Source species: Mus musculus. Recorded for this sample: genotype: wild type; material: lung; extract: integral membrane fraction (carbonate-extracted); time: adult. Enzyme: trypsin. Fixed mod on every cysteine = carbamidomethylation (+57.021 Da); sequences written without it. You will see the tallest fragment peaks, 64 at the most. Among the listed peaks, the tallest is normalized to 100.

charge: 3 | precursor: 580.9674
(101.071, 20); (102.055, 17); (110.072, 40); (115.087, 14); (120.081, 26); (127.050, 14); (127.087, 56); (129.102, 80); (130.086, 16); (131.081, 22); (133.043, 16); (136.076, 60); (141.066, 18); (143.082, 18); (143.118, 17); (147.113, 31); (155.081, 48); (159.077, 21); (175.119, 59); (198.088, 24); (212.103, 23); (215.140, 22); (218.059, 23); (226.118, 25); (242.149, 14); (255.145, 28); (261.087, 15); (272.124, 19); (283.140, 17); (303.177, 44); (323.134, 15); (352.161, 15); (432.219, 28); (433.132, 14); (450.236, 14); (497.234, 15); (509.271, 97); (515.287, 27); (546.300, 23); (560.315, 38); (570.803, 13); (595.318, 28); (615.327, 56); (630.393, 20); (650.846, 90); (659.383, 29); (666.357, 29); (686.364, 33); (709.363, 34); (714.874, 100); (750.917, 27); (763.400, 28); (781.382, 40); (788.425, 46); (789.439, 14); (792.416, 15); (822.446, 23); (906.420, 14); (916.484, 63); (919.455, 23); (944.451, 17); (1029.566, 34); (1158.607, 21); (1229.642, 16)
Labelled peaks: 101.071 is imm(Q); 102.055 is imm(E); 115.087 is AA-CO internal; 127.087 is GP-CO internal; 131.081 is a2; 141.066 is b2-H2O; 143.082 is AA internal; 155.081 is GP internal; 159.077 is b2; 175.119 is y1; 198.088 is b3-H2O; 212.103 is GPG internal; 226.118 is PGA internal; 242.149 is IQ internal; 272.124 is AAQ(+0.98) internal; 283.140 is GPGA internal; 303.177 is y2; 352.161 is b5-H2O; 432.219 is y3; 450.236 is y7-NH3^2+; 497.234 is PGAAAQ(+0.98) internal; 509.271 is y14^3+; 515.287 is y8^2+; 560.315 is y4; 570.803 is y9-H2O^2+; 615.327 is y10^2+; 650.846 is y11^2+; 659.383 is y5; 686.364 is y12^2+; 714.874 is y13^2+; 763.400 is y14^2+; 788.425 is y6; 916.484 is y7; 1029.566 is y8; 1158.607 is y9; 1229.642 is y10
Proposed peptide: ASGPGAAAQ(+0.98)IQEVKEQR (0.99)
Monoisotopic mass: 1739.8802 Da | Explained intensity: 63% | Protein: Band 3 anion transport protein (Slc4a1, P04919) | Species: Mus musculus | Precursor neutral mass: 1739.880 Da | Order not shown by the fragments: A1-S2